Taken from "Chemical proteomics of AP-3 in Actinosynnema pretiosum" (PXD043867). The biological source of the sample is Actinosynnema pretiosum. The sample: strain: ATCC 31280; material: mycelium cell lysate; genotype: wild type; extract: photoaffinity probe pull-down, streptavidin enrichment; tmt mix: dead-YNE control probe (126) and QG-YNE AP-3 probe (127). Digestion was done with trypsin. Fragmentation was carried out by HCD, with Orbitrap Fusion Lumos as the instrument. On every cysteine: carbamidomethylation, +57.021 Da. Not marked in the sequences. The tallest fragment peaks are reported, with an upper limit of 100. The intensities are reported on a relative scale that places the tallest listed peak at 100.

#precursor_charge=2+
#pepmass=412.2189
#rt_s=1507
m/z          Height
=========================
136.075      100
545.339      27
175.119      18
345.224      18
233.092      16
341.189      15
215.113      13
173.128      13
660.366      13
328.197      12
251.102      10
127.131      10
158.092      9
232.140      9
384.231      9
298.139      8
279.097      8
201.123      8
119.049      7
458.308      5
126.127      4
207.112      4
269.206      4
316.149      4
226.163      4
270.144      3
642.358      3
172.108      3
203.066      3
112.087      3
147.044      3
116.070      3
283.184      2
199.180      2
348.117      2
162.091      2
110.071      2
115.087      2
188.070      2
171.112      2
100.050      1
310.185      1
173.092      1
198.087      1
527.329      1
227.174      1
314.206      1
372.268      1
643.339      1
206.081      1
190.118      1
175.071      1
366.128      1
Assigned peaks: [(175.119, "y1 +R"), (232.140, "y2 +G"), (345.224, "y3 +L"), (458.308, "y4 +I"), (545.339, "y5 +S"), (660.366, "y6 +D"), (279.097, "b2 +YD"), (366.128, "b3 +S"), (158.092, "y1-NH3"), (215.113, "y2-NH3"), (328.197, "y3-NH3"), (527.329, "y5-H2O"), (642.358, "y6-H2O"), (643.339, "y6-NH3"), (348.117, "b3-H2O"), (251.102, "a2"), (171.112, "LG internal"), (173.128, "SI-CO internal"), (175.071, "DS-CO internal"), (199.180, "IL-CO internal"), (201.123, "SI internal"), (203.066, "DS internal"), (227.174, "IL internal"), (298.139, "DSI-H2O internal"), (314.206, "SIL internal"), (316.149, "DSI internal"), (112.087, "imm. R-NH3"), (136.075, "imm. Y")]
Best hit: YDSILGR
Estimated probability: 0.99
Lower-ranked matches: n/a
Precursor error: -0.4 ppm | Explained intensity: 74% | Backbone bonds with an ion: 6 of 6 | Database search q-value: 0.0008 | Species: Actinosynnema pretiosum | Observed mass: 822.423 Da | Residues whose order the peaks leave open: none